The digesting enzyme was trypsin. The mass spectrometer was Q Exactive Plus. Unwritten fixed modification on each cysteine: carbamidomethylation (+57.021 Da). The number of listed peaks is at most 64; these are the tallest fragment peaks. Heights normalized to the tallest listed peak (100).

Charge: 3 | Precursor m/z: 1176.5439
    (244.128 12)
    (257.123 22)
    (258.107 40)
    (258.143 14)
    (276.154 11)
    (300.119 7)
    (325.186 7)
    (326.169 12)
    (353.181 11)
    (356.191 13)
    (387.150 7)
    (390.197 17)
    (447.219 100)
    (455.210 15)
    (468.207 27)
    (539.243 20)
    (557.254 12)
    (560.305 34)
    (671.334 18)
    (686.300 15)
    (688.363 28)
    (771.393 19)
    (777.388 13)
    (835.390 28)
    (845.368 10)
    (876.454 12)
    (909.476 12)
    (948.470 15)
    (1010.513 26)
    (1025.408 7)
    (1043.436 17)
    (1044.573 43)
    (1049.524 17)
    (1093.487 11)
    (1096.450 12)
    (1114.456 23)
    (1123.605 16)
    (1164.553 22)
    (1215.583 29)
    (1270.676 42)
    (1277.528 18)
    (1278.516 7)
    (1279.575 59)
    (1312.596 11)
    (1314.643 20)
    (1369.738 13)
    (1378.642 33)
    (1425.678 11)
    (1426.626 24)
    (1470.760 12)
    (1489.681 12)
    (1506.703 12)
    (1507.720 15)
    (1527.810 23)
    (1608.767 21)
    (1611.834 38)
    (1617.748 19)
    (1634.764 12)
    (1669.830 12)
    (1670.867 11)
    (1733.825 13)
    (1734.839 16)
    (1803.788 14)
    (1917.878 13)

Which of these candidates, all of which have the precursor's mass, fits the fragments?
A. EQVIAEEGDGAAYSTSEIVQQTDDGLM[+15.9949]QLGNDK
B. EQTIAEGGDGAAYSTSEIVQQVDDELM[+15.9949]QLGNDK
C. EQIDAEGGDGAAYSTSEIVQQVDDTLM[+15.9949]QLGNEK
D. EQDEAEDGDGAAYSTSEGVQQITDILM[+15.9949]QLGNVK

It's C: EQIDAEGGDGAAYSTSEIVQQVDDTLM[+15.9949]QLGNEK. Matched fragment ions of the b and y series: 1 for A, 1 for B, 20 for C and 1 for D.

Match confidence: fairly high
Fragment ions:
  276.154 y2
  390.197 y3
  447.219 y4
  560.305 y5
  688.363 y6
  835.390 y7
  948.470 y8
  1049.524 y9
  1164.553 y10
  1279.575 y11
  1378.642 y12
  1506.703 y13
  1634.764 y14
  1733.825 y15
  258.107 b2
  557.254 b5
  686.300 b6
  1043.436 b11
  1114.456 b12
  1277.528 b13
  258.143 y2-H2O
  671.334 y6-NH3
  771.393 y7-CH4SO
  1215.583 y11-CH4SO
  1314.643 y12-CH4SO
  1489.681 y13-NH3
  1617.748 y14-NH3
  1669.830 y15-CH4SO
  353.181 b3-H2O
  468.207 b4-H2O
  539.243 b5-H2O
  1025.408 b11-H2O
  1096.450 b12-H2O
  257.123 internal QQ
  356.191 internal VQQ
  1734.839 y15 M+1
Probable second peptide in the scan: FTFDSDLGTVFITSGTGVIGYR, charge 2, m/z 1177.09; its peaks: y9 909.476, y11 1123.605, y12 1270.676, y13 1369.738, y15 1527.810